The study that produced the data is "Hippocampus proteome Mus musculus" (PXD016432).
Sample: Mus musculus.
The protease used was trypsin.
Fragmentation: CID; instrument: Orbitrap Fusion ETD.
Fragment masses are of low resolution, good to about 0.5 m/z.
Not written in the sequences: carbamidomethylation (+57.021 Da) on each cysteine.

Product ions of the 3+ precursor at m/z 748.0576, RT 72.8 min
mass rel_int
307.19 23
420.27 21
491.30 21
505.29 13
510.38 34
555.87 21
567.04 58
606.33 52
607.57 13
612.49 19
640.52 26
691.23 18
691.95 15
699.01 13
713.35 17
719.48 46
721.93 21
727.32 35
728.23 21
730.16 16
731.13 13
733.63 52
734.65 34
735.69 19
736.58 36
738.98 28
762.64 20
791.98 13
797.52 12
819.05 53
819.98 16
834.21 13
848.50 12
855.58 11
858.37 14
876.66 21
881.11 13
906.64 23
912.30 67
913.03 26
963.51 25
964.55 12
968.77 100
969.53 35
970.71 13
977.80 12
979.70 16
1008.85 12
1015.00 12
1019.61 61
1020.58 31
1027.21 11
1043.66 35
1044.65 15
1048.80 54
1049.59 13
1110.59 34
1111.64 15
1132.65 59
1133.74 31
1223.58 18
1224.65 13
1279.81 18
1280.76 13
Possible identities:
1) (carb)-LGANSGLHIIIFDEIDAICK - fairly high
Modifications: carbamylation on the N-terminus | Theoretical neutral mass: 2241.1464 Da | Matched intensity: 64% | Backbone bonds with an ion: 14 of 19 | Protein: Vesicle-fusing ATPase (Nsf, P46460) | Taxon: Mus musculus | Neutral mass: 2241.151 Da | Residues whose order the peaks leave open: N4-I9
Fragment ions:
307.19: y(2)
420.27: y(3)
491.30: y(4)
510.38: b(10)++
555.87: y(9)++
567.04: b(11)++
606.33: y(5)
612.49: y(10)++
640.52: b(12)++
719.48: y(6)
762.64: b(14)++
819.05: b(15)++
848.50: y(7)
876.66: b(16)++
906.64: b(9)
912.30: b(17)++
963.51: y(8)
964.55: y(8) 13C
968.77: b(18)++
979.70: y(17)++
1015.00: y(18)++
1019.61: b(10)
1020.58: b(10) 13C
1043.66: y(19)++
1048.80: b(19)++
1110.59: y(9)
1111.64: y(9) 13C
1132.65: b(11)
1133.74: b(11) 13C
1223.58: y(10)
1224.65: y(10) 13C
1279.81: b(12)
1280.76: b(12) 13C